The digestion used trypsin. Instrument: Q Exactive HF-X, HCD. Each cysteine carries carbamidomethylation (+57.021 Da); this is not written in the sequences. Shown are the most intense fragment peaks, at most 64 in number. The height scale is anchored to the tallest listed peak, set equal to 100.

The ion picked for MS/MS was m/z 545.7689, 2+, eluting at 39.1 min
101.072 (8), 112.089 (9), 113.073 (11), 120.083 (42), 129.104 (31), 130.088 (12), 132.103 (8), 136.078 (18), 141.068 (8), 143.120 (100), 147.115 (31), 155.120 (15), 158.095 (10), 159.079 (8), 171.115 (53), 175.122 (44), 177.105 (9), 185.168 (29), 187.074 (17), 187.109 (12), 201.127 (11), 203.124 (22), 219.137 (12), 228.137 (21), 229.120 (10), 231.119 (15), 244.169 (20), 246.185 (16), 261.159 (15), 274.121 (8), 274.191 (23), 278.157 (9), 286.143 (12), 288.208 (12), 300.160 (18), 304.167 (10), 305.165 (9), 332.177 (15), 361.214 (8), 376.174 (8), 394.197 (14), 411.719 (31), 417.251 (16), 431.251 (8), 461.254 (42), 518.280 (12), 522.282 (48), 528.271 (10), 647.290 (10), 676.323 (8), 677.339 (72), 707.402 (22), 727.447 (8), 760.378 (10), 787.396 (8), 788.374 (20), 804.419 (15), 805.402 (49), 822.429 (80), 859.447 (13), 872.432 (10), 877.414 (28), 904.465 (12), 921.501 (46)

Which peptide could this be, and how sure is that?
ADVQMELER [90%]

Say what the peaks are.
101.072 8 Imm-Q
112.089 9 Imm-R-NH3
113.073 11 unassigned
120.083 42 unassigned
129.104 31 unassigned
130.088 12 unassigned
132.103 8 unassigned
136.078 18 unassigned
141.068 8 unassigned
143.120 100 unassigned
147.115 31 unassigned
155.120 15 unassigned
158.095 10 y1-NH3
159.079 8 a2
171.115 53 unassigned
175.122 44 y1
177.105 9 unassigned
185.168 29 unassigned
187.074 17 b2
187.109 12 unassigned
201.127 11 unassigned
203.124 22 unassigned
219.137 12 unassigned
228.137 21 unassigned
229.120 10 unassigned
231.119 15 unassigned
244.169 20 unassigned
246.185 16 unassigned
261.159 15 unassigned
274.121 8 unassigned
274.191 23 unassigned
278.157 9 unassigned
286.143 12 b3
288.208 12 unassigned
300.160 18 unassigned
304.167 10 y2
305.165 9 unassigned
332.177 15 unassigned
361.214 8 unassigned
376.174 8 unassigned
394.197 14 y6-H2O++
411.719 31 unassigned
417.251 16 y3
431.251 8 unassigned
461.254 42 unassigned
518.280 12 unassigned
522.282 48 unassigned
528.271 10 unassigned
647.290 10 unassigned
676.323 8 unassigned
677.339 72 y5
707.402 22 unassigned
727.447 8 unassigned
760.378 10 unassigned
787.396 8 y6-H2O
788.374 20 y6-NH3
804.419 15 unassigned
805.402 49 y6
822.429 80 unassigned
859.447 13 unassigned
872.432 10 unassigned
877.414 28 unassigned
904.465 12 y7
921.501 46 unassigned

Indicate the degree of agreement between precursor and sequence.
Against the calculated m/z of 545.7635, the error is +9.9 ppm.

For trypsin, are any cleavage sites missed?
No.

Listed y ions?
y1, y2, y3, y5, y6 and y7.